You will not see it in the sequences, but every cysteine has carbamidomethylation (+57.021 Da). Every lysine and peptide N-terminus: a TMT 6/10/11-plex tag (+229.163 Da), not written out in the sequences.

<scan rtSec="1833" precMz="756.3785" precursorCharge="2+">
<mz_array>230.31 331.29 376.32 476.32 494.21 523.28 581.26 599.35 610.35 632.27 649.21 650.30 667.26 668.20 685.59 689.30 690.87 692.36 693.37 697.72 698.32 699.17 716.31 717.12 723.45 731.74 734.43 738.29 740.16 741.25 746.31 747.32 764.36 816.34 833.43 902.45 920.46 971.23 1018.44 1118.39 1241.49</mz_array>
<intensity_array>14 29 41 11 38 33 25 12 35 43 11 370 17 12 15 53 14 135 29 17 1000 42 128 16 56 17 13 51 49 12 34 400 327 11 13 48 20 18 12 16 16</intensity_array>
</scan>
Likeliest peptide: TYSS(ph)PGSFK
Assignment confidence: very strong
Competing matches: nothing close
Mods: phosphorylation on S4
Molecular formula: C60[13C]8H105N12[15N]2O22P
Monoisotopic mass: 1510.7475 Da
Precursor mass error: -3.3 ppm
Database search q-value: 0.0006
Protein's organism: Homo sapiens
Residues whose order the peaks leave open: P5-G6
Annotation:
ion	m/z
b1	331.29
y1	376.32
b2	494.21
y2	523.28
b3	581.26
y3	610.35
b4-H3PO4	650.30
y5-H2O	746.31
y5	764.36
y6-H3PO4	833.43
b6	902.45
y7-H3PO4	920.46
b8-H2O	1118.39

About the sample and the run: Species of origin: Homo sapiens. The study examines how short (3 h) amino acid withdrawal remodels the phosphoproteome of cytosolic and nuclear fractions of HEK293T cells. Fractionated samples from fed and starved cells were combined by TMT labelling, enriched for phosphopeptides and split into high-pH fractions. enzyme=trypsin. The fragmentation method was CID, and the measurements were made on Orbitrap Fusion Lumos. Fragments were measured at unit resolution, so match them within 0.5 m/z.